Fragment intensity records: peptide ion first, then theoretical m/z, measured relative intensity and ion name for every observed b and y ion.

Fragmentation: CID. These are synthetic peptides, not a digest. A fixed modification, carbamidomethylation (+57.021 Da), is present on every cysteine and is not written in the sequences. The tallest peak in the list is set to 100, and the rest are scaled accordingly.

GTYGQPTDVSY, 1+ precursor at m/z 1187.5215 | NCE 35
368.182 [1] <y3>, 379.161 [1] <b4>, 483.209 [1] <y4>, 507.220 [4] <b5>, 584.256 [1] <y5>,
604.273 [3] <b6>, 681.309 [100] <y6>, 705.320 [4] <b7>, 809.368 [4] <y7>, 820.347 [11] <b8>,
866.389 [11] <y8>, 919.416 [90] <b9>, 1006.448 [28] <b10>, 1029.452 [10] <y9>, 1130.500 [1] <y10>

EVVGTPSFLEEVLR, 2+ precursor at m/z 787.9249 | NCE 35
229.118 [1] <b2>, 288.203 [1] <y2>, 328.187 [2] <b3>, 385.208 [1] <b4>, 387.271 [4] <y3>,
453.258 [1] <y7 2+>, 486.256 [11] <b5>, 516.314 [3] <y4>, 545.301 [17] <y9 2+>, 583.309 [1] <b6>,
595.824 [4] <y10 2+>, 624.335 [3] <y11 2+>, 645.357 [5] <y5>, 670.341 [2] <b7>, 673.869 [33] <y12 2+>,
723.404 [1] <y13 2+>, 758.441 [11] <y6>, 817.409 [2] <b8>, 905.509 [5] <y7>, 930.493 [1] <b9>,
992.541 [3] <y8>, 1059.536 [1] <b10>, 1089.594 [100] <y9>, 1188.578 [1] <b11>, 1190.642 [6] <y10>,
1247.663 [16] <y11>, 1287.647 [1] <b12>, 1346.731 [3] <y12>, 1400.731 [1] <b13>, 1445.800 [1] <y13>

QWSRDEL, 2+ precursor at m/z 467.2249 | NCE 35
132.102 [5] <y1>, 261.145 [11] <y2>, 266.640 [1] <y4 2+>, 310.156 [1] <y5 2+>, 315.145 [27] <b2>,
337.156 [1] <b5 2+>, 376.171 [15] <y3>, 401.678 [47] <b6 2+>, 402.177 [14] <b3>, 403.196 [5] <y6 2+>,
532.273 [23] <y4>, 558.278 [3] <b4>, 619.305 [100] <y5>, 673.305 [9] <b5>, 802.348 [7] <b6>,
805.384 [5] <y6>

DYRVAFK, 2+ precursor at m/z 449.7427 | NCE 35
147.113 [4] <y1>, 279.098 [1] <b2>, 294.181 [4] <y2>, 303.156 [1] <b5 2+>, 310.698 [1] <y5 2+>,
365.218 [1] <y3>, 376.690 [1] <b6 2+>, 392.229 [100] <y6 2+>, 435.199 [3] <b3>, 464.287 [2] <y4>,
534.267 [2] <b4>, 605.304 [10] <b5>, 620.388 [2] <y5>, 752.373 [19] <b6>, 783.451 [1] <y6>

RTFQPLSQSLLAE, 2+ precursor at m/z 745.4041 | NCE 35
219.098 [2] <y2>, 258.156 [1] <b2>, 332.182 [4] <y3>, 372.214 [1] <b6 2+>, 405.224 [2] <b3>,
445.266 [1] <y4>, 523.275 [2] <b9 2+>, 532.298 [3] <y5>, 533.283 [23] <b4>, 579.817 [18] <b10 2+>,
630.336 [1] <b5>, 636.359 [77] <b11 2+>, 660.356 [3] <y6>, 671.878 [100] <b12 2+>, 747.388 [1] <y7>,
830.452 [4] <b7>, 860.472 [1] <y8>, 957.525 [19] <y9>, 958.510 [15] <b8>, 1045.542 [4] <b9>,
1085.584 [2] <y10>, 1158.627 [19] <b10>, 1232.652 [1] <y11>, 1271.711 [13] <b11>, 1333.700 [1] <y12>,
1342.748 [1] <b12>

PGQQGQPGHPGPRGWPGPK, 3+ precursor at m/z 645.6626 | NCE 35
199.624 [1] <y4 2+>, 244.166 [4] <y2>, 283.140 [8] <b3>, 301.187 [3] <y3>, 321.174 [1] <y6 2+>,
398.240 [6] <y4>, 399.224 [2] <y7 2+>, 411.199 [7] <b4>, 444.210 [4] <b9 2+>, 447.751 [6] <y8 2+>,
468.220 [4] <b5>, 476.262 [2] <y9 2+>, 524.788 [33] <y10 2+>, 569.773 [5] <b12 2+>, 584.319 [7] <y5>,
593.317 [11] <y11 2+>, 596.279 [17] <b6>, 621.828 [14] <y12 2+>, 641.341 [1] <y6>, 647.824 [1] <b13 2+>,
670.355 [100] <y13 2+>, 676.334 [3] <b14 2+>, 734.384 [3] <y14 2+>, 750.353 [2] <b8>, 762.895 [55] <y15 2+>,
797.442 [2] <y7>, 826.924 [22] <y16 2+>, 887.412 [12] <b9>, 890.953 [4] <y17 2+>, 894.494 [6] <y8>,
894.938 [6] <b18 2+>, 951.516 [1] <y9>, 984.465 [1] <b10>, 1041.486 [1] <b11>, 1048.569 [7] <y10>,
1138.539 [1] <b12>, 1339.702 [1] <y13>, 1351.661 [1] <b14>, 1524.782 [1] <y15>

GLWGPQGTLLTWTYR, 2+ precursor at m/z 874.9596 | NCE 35
338.182 [5] <y2>, 357.192 [2] <b3>, 414.214 [9] <b4>, 439.230 [19] <y3>, 511.266 [1] <b5>,
527.290 [1] <y8 2+>, 619.830 [1] <y10 2+>, 625.309 [28] <y4>, 639.325 [7] <b6>, 668.356 [21] <y11 2+>,
696.346 [3] <b7>, 696.867 [41] <y12 2+>, 726.357 [33] <y5>, 789.907 [100] <y13 2+>, 797.394 [5] <b8>,
839.441 [22] <y6>, 910.478 [5] <b9>, 952.525 [14] <y7>, 1023.562 [11] <b10>, 1053.573 [10] <y8>,
1110.594 [20] <y9>, 1124.610 [8] <b11>, 1238.653 [2] <y10>, 1310.689 [8] <b12>, 1335.706 [22] <y11>,
1392.727 [21] <y12>, 1411.737 [2] <b13>, 1574.800 [2] <b14>, 1578.806 [1] <y13>